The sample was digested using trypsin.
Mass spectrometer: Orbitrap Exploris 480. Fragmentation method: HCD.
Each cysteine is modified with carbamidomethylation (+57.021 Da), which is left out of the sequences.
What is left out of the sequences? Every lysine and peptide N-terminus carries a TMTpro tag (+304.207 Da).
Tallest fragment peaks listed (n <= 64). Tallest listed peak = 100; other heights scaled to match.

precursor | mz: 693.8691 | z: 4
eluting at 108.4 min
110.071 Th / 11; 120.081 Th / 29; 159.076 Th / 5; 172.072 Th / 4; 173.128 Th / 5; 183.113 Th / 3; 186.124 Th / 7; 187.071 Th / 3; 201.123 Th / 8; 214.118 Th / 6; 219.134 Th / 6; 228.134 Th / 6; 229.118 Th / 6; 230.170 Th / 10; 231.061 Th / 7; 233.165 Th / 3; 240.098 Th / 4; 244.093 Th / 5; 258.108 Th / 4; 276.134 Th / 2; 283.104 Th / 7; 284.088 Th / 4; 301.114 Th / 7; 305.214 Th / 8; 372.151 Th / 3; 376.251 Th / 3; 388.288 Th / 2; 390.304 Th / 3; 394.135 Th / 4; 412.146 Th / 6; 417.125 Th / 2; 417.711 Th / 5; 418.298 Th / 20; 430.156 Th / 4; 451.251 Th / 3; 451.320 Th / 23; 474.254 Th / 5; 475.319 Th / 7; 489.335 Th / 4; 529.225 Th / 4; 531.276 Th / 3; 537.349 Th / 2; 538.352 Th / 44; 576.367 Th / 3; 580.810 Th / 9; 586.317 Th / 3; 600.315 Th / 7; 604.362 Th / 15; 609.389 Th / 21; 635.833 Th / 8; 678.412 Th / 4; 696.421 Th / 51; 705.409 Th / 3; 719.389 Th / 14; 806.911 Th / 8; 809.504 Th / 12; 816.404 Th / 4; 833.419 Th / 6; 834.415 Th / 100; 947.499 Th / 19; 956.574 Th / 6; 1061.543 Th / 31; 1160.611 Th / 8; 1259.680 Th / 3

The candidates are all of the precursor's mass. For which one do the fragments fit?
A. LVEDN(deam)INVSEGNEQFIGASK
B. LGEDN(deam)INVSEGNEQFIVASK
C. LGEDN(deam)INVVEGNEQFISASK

Result: C, LGEDN(deam)INVVEGNEQFISASK. b and y ions matched to peaks: 4 for A, 11 for B and 15 for C.

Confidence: 0.99
Assigned peaks: 120.08: Imm-F, 159.08: int. SA, 172.07: int. GN, 173.13: int. IS-CO, 183.11: int. IS-H2O, 186.12: int. NV-CO, 187.07: int. GE, 201.12: int. IS, 214.12: int. NV, 228.13: int. IN, 229.12: int. N(deam)I, 231.06: int. DN(deam), 240.10: int. EQ-H2O, 244.09: int. NE, 258.11: int. EQ, 276.13: int. QF, 283.10: int. EGN-H2O, 301.11: int. EGN, 305.21: intact tag, 372.15: int. NEQ, 390.30: a1, 417.13: int. GEDN(deam), 418.30: b1, 430.16: int. EGNE, 451.32: y1, 475.32: b2, 538.35: y2, 576.37: a3, 604.36: b3, 609.39: y3, 678.41: y4-H2O, 696.42: y4, 719.39: b4, 809.50: y5, 816.40: b5-H2O, 834.42: b5, 947.50: b6, 956.57: y6, 1061.54: b7, 1160.61: b8, 1259.68: b9